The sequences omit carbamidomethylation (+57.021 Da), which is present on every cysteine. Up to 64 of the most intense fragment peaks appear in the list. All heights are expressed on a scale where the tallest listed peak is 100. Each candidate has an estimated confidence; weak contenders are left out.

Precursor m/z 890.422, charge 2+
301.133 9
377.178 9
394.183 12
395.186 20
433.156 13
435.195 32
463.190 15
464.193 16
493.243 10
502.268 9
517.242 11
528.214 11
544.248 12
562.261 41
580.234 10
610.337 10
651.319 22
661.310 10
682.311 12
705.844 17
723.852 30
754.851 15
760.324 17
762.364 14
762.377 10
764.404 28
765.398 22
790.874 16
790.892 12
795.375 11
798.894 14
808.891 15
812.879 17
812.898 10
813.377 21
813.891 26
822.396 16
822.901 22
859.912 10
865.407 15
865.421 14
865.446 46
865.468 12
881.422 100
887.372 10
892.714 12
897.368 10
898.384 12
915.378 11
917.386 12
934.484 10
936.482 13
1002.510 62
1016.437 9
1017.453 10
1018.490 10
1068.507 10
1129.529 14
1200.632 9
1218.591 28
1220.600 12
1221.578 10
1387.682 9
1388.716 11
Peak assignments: 394.183 [y3 +HTH], 493.243 [y4 +V], 651.319 [y6 +GT], 764.404 [y7 +L], 865.446 [y8 +T], 1002.510 [y9 +H], 1218.591 [y11 +SE], 808.891 [y15++], 463.190 [b4], 562.261 [b5 +V], 915.378 [b8 +SEH], 1016.437 [b9 +T], 1129.529 [b10 +L], 762.364 [b14++], 812.898 [b15++ +T], 544.248 [b5-H2O], 760.324 [b7-H2O], 897.368 [b8-H2O], 898.384 [b8-NH3], 435.195 [a4], 881.422 [p-H2O++]
Likeliest peptide: YGNQVSEHTLGTVHTH
Estimated probability: 99%
Alternative assignments: nothing close
Modifications: none; Monoisotopic mass: 1778.8336 Da; Explained intensity: 47%; Protein match: Amine oxidase [copper-containing] 3 (AOC3, Q16853); Organism: Homo sapiens; Stretches of unproven order: G2-Q4, S6-E7, G11-T12

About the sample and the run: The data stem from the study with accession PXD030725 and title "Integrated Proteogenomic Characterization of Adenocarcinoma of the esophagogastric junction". The sample comes from Homo sapiens. Sample conditions: material: esophagogastric junction tissue. Digest: trypsin. Data were collected on autoflex.